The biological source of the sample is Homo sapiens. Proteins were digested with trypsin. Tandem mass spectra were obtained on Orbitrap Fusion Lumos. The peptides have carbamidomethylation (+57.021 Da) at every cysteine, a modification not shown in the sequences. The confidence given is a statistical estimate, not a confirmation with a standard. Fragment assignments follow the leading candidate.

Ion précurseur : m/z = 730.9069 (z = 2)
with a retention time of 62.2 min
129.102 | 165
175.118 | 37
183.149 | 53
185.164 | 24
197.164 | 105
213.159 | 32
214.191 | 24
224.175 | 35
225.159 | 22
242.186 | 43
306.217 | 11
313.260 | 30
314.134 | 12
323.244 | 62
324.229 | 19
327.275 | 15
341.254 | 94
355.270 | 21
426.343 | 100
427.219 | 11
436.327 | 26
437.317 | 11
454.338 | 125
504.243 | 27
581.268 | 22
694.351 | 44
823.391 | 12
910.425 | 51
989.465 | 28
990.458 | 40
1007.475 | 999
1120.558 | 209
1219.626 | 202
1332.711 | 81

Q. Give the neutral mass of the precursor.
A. Mass (neutral) 1459.799 Da, computed as (m/z − 1.00728) × 2.

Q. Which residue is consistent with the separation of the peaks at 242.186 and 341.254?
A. A difference of 99.068 is observed; it matches valine (V), residue mass 99.068.

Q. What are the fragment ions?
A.
y1	175.118
y5	581.268
y6	694.351
y7	823.391
y8	910.425
y9	1007.475
y9 2+	504.243
y10	1120.558
y11	1219.626
y12	1332.711
b2	242.186
b3	341.254
b4	454.338
y9-H2O	989.465
y9-NH3	990.458
b2-H2O	224.175
b2-NH3	225.159
b3-H2O	323.244
b3-NH3	324.229
b4-H2O	436.327
a2	214.191
a3	313.260
a4	426.343
int(LV-CO)	185.164
int(LV)	213.159
int(PSE)	314.134
int(IPSE)	427.219

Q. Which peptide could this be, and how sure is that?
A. KLVIPSELGYGER (prob. 0.99)

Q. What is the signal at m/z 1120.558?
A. m/z 1120.558, ion y10, the last 10 residues (IPSELGYGER), charge 1+.